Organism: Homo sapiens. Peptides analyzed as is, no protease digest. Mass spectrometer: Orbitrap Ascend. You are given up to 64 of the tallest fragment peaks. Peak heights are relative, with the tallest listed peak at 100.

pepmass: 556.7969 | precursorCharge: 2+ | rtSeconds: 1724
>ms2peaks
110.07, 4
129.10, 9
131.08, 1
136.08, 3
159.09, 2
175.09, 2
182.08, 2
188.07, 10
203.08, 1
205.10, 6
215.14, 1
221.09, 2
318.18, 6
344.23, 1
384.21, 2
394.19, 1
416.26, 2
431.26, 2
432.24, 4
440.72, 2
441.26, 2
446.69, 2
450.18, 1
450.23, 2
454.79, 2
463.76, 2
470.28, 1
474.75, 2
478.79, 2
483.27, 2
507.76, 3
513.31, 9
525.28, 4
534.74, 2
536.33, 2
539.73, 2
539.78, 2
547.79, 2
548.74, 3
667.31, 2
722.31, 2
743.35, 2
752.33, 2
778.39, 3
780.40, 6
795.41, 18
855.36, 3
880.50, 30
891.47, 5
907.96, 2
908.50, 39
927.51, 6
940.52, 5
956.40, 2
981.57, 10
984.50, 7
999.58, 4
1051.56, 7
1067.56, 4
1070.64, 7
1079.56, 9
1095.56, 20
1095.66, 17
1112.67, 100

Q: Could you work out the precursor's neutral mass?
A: With 1.00728 as the proton mass, (m/z − 1.00728) × 2 = 1111.579 Da.

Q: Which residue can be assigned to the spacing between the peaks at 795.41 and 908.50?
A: The separation is 113.09, consistent with leucine or isoleucine (L/I) at residue mass 113.08.

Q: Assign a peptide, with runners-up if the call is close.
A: KSKQEGHIW
Reliability: 95%

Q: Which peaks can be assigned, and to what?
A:
y1 205.10
y2 318.18
y8 984.50
b3 344.23
b7 795.41
b8 908.50
y6-17 752.33
y7-17^2+ 440.72
b7-17 778.39
b8-17 891.47
a8 880.50
precursor-18^2+ 547.79
Imm-H 110.07
Imm-W 159.09

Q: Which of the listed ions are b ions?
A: b3, b7 and b8.

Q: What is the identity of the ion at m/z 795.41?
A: The ion observed at m/z 795.41 is b7. It represents the first 7 residues (KSKQEGH), charge 1+.